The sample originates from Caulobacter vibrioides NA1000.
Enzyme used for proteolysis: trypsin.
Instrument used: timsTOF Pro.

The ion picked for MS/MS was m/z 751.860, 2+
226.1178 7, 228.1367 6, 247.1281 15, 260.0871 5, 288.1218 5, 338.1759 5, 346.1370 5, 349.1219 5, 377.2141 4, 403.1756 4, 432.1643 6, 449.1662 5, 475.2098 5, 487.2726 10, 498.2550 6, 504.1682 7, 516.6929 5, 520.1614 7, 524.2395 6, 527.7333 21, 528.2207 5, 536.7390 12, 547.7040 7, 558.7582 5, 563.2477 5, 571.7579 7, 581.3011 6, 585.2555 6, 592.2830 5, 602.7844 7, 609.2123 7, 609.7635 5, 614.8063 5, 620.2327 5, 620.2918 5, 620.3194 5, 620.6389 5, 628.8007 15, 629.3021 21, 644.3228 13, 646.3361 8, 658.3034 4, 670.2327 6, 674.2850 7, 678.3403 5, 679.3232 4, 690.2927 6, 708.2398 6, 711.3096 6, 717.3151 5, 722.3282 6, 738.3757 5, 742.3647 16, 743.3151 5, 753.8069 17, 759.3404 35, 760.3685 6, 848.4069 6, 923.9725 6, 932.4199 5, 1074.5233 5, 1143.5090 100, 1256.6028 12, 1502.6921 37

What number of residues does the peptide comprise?
The peptide has 14 residues.

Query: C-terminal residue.
E (glutamate).

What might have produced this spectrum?
1. RMDGALDPSEAIVE 99%

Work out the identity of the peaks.
| m/z | ion |
|---|---|
| 247.1281 | y2 +VE |
| 403.1756 | b3 +RMD |
| 644.3228 | b6 +GAL |
| 759.3404 | b7 +D |
| 536.7390 | b10(2+) +PSE |
| 1143.5090 | b11 +A |
| 1256.6028 | b12 +I |
| 628.8007 | b12(2+) |
| 678.3403 | b13(2+) +V |
| 527.7333 | b10-H2O(2+) |
| 528.2207 | b10-NH3(2+) |
| 563.2477 | b11-H2O(2+) |
| 620.2918 | b12-NH3(2+) |
| 498.2550 | PSEAI internal |
| 629.3021 | b12(2+) isotope |

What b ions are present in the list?
b3, b6, b7, b10, b11, b12 and b13.

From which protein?
2-polyprenylphenol 6-hydroxylase accessory protein ubiB (CCNA_03421, A0A0H3CD82), residues 173 to 186.

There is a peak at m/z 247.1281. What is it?
The ion y2 gives the peak at m/z 247.1281; it corresponds to the last 2 residues (VE), charge 1+.